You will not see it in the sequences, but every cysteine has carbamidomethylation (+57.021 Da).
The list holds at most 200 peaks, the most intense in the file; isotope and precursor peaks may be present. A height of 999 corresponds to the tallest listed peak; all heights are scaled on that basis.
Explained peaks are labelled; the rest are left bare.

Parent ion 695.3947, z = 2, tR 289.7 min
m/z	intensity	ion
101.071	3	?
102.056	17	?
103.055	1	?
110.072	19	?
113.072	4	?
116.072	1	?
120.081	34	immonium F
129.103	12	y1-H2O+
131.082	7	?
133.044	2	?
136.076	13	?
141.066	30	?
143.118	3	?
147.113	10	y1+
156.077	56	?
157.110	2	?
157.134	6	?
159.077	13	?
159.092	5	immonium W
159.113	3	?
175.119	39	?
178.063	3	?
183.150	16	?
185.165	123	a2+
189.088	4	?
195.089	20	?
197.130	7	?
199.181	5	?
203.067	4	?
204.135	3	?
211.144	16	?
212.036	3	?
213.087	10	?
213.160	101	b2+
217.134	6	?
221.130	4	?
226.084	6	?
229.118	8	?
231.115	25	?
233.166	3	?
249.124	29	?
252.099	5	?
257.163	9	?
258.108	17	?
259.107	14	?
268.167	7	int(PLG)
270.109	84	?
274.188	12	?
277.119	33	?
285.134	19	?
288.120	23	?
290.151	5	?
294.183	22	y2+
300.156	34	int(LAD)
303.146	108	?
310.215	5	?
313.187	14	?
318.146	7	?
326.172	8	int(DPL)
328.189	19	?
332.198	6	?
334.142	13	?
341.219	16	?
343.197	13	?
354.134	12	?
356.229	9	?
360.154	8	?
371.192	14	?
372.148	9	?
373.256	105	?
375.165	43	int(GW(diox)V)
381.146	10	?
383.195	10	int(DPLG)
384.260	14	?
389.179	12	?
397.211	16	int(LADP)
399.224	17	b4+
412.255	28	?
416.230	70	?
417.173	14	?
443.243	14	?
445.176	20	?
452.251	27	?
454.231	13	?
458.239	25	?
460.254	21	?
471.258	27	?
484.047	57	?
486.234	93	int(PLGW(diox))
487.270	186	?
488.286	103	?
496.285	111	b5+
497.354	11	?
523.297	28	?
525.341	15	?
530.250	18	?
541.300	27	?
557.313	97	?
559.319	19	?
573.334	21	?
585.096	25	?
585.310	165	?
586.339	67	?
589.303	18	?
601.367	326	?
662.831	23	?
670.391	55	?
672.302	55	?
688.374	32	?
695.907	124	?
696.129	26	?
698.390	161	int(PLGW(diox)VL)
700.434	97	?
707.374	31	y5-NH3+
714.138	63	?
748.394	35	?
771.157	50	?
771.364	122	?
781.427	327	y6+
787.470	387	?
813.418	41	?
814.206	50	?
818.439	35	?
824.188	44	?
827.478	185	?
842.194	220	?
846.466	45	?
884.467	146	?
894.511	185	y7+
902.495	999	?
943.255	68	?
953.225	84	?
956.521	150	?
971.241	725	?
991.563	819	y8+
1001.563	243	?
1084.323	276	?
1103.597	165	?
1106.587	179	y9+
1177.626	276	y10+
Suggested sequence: VLADPLGW(diox)VLFK, probability 85% or anything else, probability 15%
Formula: C68H104N14O17; Intensity explained: 27%; Backbone bonds with an ion: 7 of 11; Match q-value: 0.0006; Protein: p97 (TGRH88_005760, O15644); Protein positions: 556-567; Neutral mass: 1388.775 Da; Residues whose order the peaks leave open: V1-L2, G7-L10

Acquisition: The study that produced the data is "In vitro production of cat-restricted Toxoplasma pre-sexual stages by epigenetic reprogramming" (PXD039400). Species listed for the study: Homo sapiens and Toxoplasma gondii RH. Conditions of this sample: strain: RH AP2XII-1 mAID / AP2XI-2 mAID; material: infected human foreskin fibroblast cells; genotype: AP2XII-1 and AP2XI-2 conditional double knockdown (auxin-inducible degron); treatment: indole-3-acetic acid (AP2 depletion); time: 48 h; medium: DMEM with 10% fetal bovine serum. Digestion: trypsin. The spectra were recorded on Q Exactive HF.